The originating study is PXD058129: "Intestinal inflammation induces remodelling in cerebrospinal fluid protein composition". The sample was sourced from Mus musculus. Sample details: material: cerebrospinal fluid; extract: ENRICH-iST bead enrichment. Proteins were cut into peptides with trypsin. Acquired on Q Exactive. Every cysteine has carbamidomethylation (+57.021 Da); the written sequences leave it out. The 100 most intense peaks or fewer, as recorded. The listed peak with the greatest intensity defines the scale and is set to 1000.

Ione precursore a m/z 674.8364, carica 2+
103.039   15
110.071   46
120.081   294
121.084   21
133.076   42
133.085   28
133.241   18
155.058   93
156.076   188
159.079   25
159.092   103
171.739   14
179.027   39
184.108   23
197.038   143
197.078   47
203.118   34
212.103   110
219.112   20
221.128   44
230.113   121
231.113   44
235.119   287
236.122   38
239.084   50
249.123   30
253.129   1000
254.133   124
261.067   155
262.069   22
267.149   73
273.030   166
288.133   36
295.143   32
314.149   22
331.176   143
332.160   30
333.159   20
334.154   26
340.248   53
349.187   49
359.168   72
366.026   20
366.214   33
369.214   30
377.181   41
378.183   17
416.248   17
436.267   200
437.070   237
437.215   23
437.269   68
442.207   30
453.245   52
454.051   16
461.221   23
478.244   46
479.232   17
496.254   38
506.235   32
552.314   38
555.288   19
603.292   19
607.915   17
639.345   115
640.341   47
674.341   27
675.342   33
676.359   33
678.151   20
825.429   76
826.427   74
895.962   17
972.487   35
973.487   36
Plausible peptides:
  AGTFFWSVSIPH 99%
Explained intensity: 59%; Cleavages seen: 9 of 11; Species: Mus musculus; Measured neutral mass: 1347.658 Da; Order not shown by the fragments: A1-T3
Peak identities: 110.071 is immonium H | 120.081 is immonium F | 121.084 is immonium F 13C | 156.076 is y1 | 159.092 is immonium W | 212.103 is b3-H2O | 221.128 is internal TF-CO | 230.113 is b3 | 231.113 is internal TF-H2O | 235.119 is y2-H2O | 236.122 is y2-H2O 13C | 249.123 is internal TF | 253.129 is y2 | 254.133 is y2 13C | 267.149 is internal FF-CO | 295.143 is internal FF | 334.154 is internal FW | 349.187 is a4 | 359.168 is b4-H2O | 366.214 is y3 | 377.181 is b4 | 378.183 is b4 13C | 453.245 is y4 | 506.235 is b5-H2O | 552.314 is y5 | 639.345 is y6 | 825.429 is y7 | 826.427 is y7 13C | 972.487 is y8 | 973.487 is y8 13C